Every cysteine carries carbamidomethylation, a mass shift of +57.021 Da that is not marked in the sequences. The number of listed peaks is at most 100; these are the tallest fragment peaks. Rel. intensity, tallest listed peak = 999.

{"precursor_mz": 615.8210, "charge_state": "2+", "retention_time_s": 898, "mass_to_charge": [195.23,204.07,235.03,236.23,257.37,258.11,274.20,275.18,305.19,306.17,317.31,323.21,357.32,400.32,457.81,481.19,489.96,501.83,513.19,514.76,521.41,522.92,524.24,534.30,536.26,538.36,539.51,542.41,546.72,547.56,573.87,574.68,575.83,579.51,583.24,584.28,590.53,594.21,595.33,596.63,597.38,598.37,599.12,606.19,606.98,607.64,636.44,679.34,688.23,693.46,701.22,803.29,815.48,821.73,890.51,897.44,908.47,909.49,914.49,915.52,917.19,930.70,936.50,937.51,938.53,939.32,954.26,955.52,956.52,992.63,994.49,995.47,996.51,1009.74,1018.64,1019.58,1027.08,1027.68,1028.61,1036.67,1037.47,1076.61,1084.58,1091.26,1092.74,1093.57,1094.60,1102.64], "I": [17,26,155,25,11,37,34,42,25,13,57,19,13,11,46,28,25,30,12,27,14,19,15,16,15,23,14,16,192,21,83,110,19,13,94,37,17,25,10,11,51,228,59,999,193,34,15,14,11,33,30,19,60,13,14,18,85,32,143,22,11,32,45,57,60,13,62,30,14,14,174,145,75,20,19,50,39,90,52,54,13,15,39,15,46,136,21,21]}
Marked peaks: 204.07 y2; 317.31 y3; 693.46 y6; 908.47 y8; 1036.67 y9; 1093.57 y10; 538.36 b5; 815.48 b7; 914.49 b8; 1027.68 b9; 1084.58 b10; 1019.58 y9-NH3; 305.19 b3-H2O; 909.49 y8 iso1; 915.52 b8 iso1; 1028.61 b9 iso1; 1037.47 y9 iso1; 1094.60 y10 iso1
Peptide call: HGQSQYNVLGK - very high
Molecular formula: C53H83N17O17
Calculated monoisotopic mass: 1229.6153 Da
Error: +9.9 ppm
Share of listed intensity explained: 20%
Cleavages seen: 8 of 10
Neutral mass: 1229.627 Da
Order not shown by the fragments: S4-Q5, Y6-N7

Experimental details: The sample: organism: Thraustochytrium sp; strain: ATCC 26185; material: cells; treatment: NaCl 0 g/L. Protease for the digest: trypsin. Fragmentation by CID. Expect fragment mass errors of up to 0.5 m/z.